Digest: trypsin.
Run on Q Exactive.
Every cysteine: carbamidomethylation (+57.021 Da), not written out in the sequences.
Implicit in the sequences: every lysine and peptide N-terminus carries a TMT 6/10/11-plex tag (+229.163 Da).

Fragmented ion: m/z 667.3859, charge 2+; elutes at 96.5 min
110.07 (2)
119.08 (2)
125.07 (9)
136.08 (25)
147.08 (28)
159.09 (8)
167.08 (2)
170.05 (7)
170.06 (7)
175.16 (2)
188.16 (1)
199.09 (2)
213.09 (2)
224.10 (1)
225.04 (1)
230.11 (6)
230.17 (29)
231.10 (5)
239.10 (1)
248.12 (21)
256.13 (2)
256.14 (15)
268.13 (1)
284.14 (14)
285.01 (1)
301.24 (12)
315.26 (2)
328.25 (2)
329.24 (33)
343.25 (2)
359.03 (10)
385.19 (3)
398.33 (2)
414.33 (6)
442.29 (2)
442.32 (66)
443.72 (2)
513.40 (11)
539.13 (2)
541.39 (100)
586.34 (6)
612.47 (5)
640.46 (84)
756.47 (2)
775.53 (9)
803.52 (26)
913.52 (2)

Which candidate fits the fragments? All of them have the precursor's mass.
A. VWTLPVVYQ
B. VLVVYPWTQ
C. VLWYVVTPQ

B, sequence VLVVYPWTQ.

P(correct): 0.99
Peak labels: 541.39 b3, 640.46 b4, 442.32 b2, 329.24 b1, 230.17 cleaved tag, 147.08 y1, 803.52 b5, 136.08 Imm-Y, 248.12 y2, 256.14 PW-CO internal, 284.14 PW internal, 301.24 a1, 513.40 a3, 775.53 a5, 159.09 Imm-W, 414.33 a2, 230.11 y2-H2O, 612.47 a4, 231.10 y2-NH3, 385.19 PWT internal